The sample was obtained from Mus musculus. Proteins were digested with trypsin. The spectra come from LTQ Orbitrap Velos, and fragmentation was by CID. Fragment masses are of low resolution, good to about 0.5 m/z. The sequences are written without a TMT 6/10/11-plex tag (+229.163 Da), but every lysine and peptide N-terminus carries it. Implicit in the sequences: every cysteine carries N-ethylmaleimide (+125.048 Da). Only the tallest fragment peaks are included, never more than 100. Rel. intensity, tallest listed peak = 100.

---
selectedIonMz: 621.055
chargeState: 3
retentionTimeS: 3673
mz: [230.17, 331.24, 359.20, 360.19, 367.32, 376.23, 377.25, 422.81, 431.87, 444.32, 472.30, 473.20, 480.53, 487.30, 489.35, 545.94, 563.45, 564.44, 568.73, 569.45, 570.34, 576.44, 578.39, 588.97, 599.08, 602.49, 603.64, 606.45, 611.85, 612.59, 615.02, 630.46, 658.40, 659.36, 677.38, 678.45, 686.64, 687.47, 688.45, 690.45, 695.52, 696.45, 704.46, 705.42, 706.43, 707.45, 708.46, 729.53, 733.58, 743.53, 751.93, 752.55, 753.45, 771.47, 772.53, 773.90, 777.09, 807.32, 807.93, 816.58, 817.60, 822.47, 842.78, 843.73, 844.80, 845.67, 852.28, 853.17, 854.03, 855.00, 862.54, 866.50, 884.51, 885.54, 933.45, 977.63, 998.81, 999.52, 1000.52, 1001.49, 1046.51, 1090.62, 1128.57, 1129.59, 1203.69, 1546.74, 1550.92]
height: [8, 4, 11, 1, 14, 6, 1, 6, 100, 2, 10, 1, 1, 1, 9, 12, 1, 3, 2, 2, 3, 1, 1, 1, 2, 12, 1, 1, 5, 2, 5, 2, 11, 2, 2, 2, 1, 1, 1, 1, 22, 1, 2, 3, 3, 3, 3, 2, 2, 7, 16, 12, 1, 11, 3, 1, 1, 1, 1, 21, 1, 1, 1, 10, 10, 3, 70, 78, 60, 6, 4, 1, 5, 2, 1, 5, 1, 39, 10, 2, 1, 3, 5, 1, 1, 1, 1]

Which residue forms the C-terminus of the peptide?
K, that is, lysine.

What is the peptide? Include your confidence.
1) ELWIIDEKK (confidence 0.99)

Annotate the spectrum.
431.87: y3++; 999.52: b6; 695.52: y7++; 751.93: y8++; 367.32: y2++; 602.49: y6++; 545.94: y5++; 359.20: b1; 771.47: b4; 658.40: b3; 472.30: b2; 1000.52: b6 M+1; 489.35: y4++; 376.23: y1; 884.51: b5; 1128.57: b7; 977.63: y4; 615.02: p-H2O+++; 331.24: a1; 862.54: y3; 1090.62: y5; 772.53: b4 M+1; 659.36: b3 M+1; 733.58: y2; 444.32: a2; 885.54: b5 M+1; 473.20: b2 M+1; 360.19: b1 M+1; 377.25: y1 M+1; 1129.59: b7 M+1

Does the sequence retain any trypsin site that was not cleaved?
1, located after K8.

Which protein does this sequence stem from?
Electron transfer flavoprotein-ubiquinone oxidoreductase, mitochondrial (Etfdh, Q921G7), residues 276 to 284.

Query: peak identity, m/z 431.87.
m/z 431.87 is assigned as y3++, that is, the last 3 residues (EKK), charge 2+.